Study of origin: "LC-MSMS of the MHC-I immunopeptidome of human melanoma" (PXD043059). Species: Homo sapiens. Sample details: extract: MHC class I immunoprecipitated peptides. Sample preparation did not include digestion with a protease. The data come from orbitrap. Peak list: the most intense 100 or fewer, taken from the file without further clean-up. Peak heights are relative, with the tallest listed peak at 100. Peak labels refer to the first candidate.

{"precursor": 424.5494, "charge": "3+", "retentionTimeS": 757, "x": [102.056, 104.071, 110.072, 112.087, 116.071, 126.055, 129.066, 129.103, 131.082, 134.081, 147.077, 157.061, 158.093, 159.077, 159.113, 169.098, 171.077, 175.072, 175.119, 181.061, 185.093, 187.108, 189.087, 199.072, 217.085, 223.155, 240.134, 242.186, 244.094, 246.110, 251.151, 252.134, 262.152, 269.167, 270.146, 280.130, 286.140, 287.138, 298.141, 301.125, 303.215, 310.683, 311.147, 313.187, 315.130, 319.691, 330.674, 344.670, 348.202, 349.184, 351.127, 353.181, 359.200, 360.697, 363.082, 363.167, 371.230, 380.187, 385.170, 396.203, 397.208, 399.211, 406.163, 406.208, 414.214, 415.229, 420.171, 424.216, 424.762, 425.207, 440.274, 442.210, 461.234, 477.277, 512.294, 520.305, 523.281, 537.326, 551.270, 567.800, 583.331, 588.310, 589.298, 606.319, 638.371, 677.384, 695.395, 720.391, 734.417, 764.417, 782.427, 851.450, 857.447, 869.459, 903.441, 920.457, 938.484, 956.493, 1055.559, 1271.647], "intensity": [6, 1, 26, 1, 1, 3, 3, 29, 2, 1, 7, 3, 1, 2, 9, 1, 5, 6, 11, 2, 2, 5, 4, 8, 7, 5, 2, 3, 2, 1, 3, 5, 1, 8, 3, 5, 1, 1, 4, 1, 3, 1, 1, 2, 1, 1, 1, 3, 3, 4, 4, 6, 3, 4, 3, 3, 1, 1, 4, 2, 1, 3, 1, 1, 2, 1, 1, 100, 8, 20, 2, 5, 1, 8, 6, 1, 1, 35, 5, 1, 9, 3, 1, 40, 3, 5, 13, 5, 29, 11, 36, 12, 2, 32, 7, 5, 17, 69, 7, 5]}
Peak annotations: [(175.12, "y1"), (303.22, "y2"), (440.27, "y3"), (537.33, "y4"), (269.17, "y4²⁺"), (638.37, "y5"), (319.69, "y5²⁺"), (695.40, "y6"), (348.20, "y6²⁺"), (782.43, "y7"), (869.46, "y8"), (956.49, "y9"), (1055.56, "y10"), (217.09, "b2"), (158.09, "y1-NH3"), (520.31, "y4-NH3"), (310.68, "y5-H2O²⁺"), (677.38, "y6-H2O"), (764.42, "y7-H2O"), (851.45, "y8-H2O"), (938.48, "y9-H2O"), (199.07, "b2-H2O"), (298.14, "b3-H2O"), (385.17, "b4-H2O"), (102.06, "a1"), (189.09, "a2"), (131.08, "int GT-CO"), (147.08, "int SS-CO"), (157.06, "int SS-H2O"), (159.08, "int GT"), (159.11, "int SV-CO"), (169.10, "int SV-H2O"), (175.07, "int SS"), (187.11, "int SV"), (246.11, "int SGT"), (110.07, "immonium H"), (112.09, "immonium R-NH3")]
Best match: ESVSSSGTPHKR
Probability correct: 0.99
Modifications: none
Molecular formula: C51H86N18O20
Error: -0.2 ppm
Matched intensity: 48%
Bond coverage: 10 of 11
Source protein: Rap1 GTPase-activating protein 1 (RAP1GAP, P47736)
Residues: 593-604
Organism: Homo sapiens
Measured neutral mass: 1270.626 Da